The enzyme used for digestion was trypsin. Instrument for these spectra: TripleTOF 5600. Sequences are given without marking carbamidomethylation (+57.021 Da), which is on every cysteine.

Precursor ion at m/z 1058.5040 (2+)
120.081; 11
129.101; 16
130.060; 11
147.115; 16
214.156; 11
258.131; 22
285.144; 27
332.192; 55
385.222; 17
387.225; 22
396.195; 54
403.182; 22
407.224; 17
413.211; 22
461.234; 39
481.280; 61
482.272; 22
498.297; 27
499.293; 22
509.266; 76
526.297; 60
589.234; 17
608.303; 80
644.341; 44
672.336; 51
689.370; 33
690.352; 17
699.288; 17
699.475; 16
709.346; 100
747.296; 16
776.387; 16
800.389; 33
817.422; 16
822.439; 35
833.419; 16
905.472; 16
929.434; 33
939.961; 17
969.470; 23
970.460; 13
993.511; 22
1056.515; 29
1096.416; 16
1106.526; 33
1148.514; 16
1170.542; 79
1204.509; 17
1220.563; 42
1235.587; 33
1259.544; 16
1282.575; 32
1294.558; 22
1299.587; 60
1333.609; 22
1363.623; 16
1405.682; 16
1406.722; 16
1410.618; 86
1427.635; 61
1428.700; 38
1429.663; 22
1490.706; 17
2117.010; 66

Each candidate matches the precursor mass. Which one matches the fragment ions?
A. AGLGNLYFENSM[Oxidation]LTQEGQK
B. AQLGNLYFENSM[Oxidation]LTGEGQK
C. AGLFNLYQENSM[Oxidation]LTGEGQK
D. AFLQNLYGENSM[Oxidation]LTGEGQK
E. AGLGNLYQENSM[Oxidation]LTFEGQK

E fits best. b and y ions matched: 8 for A, 3 for B, 3 for C, 3 for D and 16 for E.

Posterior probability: 99%
Fragment annotation:
| m/z | ion |
|---|---|
| 147.115 | y1 |
| 332.192 | y3 |
| 461.234 | y4 |
| 608.303 | y5 |
| 709.346 | y6 |
| 822.439 | y7 |
| 969.470 | y8 |
| 1056.515 | y9 |
| 1170.542 | y10 |
| 1299.587 | y11 |
| 1427.635 | y12 |
| 413.211 | b5 |
| 526.297 | b6 |
| 689.370 | b7 |
| 817.422 | b8 |
| 1294.558 | b12 |
| 129.101 | y1-H2O |
| 905.472 | y8-CH4SO |
| 1235.587 | y11-CH4SO |
| 1282.575 | y11-NH3 |
| 1410.618 | y12-NH3 |
| 396.195 | b5-NH3 |
| 509.266 | b6-NH3 |
| 672.336 | b7-NH3 |
| 800.389 | b8-NH3 |
| 929.434 | b9-NH3 |
| 1490.706 | b14-H2O |
| 214.156 | a3 |
| 385.222 | a5 |
| 120.081 | imm(F) |